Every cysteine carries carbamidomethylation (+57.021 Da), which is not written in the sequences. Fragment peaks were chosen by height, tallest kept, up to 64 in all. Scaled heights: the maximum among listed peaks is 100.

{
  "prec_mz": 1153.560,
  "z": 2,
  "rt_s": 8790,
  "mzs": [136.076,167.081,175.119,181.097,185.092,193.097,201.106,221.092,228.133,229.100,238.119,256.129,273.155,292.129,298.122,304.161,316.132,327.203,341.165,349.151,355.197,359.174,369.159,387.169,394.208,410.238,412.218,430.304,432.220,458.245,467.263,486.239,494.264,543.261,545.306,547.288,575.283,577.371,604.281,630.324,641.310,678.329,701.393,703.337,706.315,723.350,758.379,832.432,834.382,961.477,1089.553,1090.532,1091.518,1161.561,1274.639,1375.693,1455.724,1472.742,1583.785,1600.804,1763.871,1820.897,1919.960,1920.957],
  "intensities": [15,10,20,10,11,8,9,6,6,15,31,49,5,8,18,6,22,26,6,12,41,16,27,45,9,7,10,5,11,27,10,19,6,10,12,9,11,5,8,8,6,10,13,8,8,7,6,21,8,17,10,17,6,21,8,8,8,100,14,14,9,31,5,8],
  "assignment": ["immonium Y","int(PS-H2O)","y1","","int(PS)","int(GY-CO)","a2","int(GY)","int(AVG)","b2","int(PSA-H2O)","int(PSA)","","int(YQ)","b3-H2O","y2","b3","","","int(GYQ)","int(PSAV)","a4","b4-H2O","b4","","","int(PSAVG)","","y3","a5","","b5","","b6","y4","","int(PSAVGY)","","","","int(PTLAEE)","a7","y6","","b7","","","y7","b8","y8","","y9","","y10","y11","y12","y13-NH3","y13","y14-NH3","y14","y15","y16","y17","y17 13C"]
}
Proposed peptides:
- MPSAVGYQPTLAEEMGVLQER [confident]
Mods: none; Intensity explained: 84%; Bond coverage: 18 of 20; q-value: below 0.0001; Organism: Proteus mirabilis; Observed mass: 2305.105 Da; Residues the ladder does not order: M1-P2, G16-V17

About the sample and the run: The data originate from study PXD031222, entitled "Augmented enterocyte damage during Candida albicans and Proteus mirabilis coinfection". Organisms in this study: Candida albicans and Proteus mirabilis HI4320. Recorded for this sample: strain: HI4320; medium: KBM cell culture medium; treatment: none (unconditioned medium); time: 5 h. The peptides come from proteins digested with trypsin. Spectra from Q Exactive HF.